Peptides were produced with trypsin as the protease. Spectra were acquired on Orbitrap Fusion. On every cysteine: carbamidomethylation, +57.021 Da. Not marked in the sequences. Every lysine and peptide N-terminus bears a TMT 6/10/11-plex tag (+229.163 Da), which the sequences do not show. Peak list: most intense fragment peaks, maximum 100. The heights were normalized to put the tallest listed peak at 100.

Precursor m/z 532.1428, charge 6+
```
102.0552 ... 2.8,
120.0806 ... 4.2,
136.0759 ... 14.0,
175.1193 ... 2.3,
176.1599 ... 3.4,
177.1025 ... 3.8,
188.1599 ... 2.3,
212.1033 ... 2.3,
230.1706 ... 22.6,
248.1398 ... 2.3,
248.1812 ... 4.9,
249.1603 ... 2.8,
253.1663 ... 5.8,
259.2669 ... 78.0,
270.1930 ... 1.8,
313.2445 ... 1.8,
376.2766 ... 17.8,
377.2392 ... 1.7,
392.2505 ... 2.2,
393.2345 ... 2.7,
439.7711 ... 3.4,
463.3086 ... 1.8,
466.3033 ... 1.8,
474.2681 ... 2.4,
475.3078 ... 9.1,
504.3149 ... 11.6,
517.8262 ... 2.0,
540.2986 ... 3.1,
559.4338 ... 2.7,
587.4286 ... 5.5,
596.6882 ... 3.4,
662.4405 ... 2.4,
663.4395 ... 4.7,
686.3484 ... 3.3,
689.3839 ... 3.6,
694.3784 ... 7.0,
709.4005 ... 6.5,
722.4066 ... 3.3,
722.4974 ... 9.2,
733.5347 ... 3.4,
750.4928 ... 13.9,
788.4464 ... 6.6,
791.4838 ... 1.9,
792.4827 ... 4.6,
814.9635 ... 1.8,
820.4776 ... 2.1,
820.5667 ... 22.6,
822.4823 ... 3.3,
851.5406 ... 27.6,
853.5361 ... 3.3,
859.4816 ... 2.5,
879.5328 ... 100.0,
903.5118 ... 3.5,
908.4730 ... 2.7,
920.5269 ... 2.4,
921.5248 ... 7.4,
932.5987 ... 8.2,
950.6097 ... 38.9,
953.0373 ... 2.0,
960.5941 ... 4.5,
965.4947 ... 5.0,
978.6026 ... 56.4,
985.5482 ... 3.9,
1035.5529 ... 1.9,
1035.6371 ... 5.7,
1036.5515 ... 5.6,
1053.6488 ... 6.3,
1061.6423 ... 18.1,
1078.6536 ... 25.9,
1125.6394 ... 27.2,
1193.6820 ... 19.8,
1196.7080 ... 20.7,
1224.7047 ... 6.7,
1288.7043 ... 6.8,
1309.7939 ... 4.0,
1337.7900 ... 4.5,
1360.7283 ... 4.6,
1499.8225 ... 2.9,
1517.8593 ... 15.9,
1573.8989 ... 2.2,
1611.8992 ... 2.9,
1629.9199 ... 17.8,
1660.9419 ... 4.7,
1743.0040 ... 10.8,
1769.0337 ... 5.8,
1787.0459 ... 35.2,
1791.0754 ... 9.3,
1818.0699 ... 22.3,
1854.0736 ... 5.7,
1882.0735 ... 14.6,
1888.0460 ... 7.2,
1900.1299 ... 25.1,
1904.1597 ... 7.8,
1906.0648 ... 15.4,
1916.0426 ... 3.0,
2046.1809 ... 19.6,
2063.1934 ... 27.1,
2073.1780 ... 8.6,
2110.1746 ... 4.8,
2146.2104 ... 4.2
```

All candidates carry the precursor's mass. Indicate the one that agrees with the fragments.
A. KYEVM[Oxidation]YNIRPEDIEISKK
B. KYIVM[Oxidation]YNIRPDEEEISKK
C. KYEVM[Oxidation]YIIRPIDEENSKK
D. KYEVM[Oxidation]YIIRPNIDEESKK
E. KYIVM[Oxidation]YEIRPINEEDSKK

Best fit: D
Matched b and y fragment ions: 11 for A, 5 for B, 14 for C, 18 for D and 9 for E.

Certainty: confident
Identified fragments:
ion	m/z
b3	879.5328
b4	978.6026
a4	950.6097
y11	1787.0459
a3	851.5406
b5	1125.6394
y13	2063.1934
y5	1078.6536
y12	1900.1299
y3	820.5667
whole tag	230.1706
b11-CH4SO	1818.0699
y6	1193.6820
y13-NH3	2046.1809
b5-CH4SO	1061.6423
y1	376.2766
y9	1517.8593
b11	1882.0735
imm Y	136.0759
b2	750.4928
a2	722.4974
y4++	475.3078
b6	1288.7043
b6-CH4SO	1224.7047
y11-H2O	1769.0337
a11	1854.0736
b1	587.4286
b13	2110.1746
b4-H2O	960.5941
b7-CH4SO	1337.7900
y2	733.5347
imm E	102.0552
a1	559.4338
internal PN	212.1033
internal IR	270.1930
y4-H2O++	466.3033